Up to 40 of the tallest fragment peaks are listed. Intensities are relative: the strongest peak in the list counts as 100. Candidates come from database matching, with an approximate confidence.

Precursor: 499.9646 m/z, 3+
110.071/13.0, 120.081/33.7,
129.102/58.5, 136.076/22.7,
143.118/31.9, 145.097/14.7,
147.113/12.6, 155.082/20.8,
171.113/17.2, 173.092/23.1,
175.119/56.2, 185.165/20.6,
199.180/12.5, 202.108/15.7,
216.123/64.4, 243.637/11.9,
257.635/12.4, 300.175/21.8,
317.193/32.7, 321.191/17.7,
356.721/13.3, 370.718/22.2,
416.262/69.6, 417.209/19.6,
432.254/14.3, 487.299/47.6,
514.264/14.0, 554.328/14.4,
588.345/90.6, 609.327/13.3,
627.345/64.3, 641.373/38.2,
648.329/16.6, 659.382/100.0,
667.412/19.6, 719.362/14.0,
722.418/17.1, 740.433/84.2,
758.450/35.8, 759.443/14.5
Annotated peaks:
  175.119 y1 +R
  317.193 y3 +AA
  416.262 y4 +V
  487.299 y5 +A
  588.345 y6 +T
  659.382 y7 +A
  758.450 y8 +V
  417.209 b4
  514.264 b5 +P
  257.635 b5(2+)
  627.345 b6 +I
  740.433 b7 +L
  370.718 b7(2+)
  641.373 y7-H2O
  321.191 y7-H2O(2+)
  722.418 b7-H2O
  143.118 int VA-CO
  145.097 int AT-CO
  155.082 int AT-H2O
  171.113 int VA
  173.092 int AT
Suggested sequence: (cam)-SGKSPILVATAVAAR
Match confidence: 65%
Next best: SGK(cam)SPILVATAVAAR, 5%
The peaks do not settle the modification site.
Observed mass: 1496.872 Da

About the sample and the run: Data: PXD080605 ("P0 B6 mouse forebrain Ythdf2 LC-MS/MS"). Taxon: Mus musculus. Sample details: strain: C57BL/6; material: forebrain; time: postnatal day 0; genotype: wild type; treatment: Ythdf2 antibody pull-down; extract: co-immunoprecipitation, in-gel digest. Enzyme used for proteolysis: trypsin. Setup: Q Exactive Plus, HCD.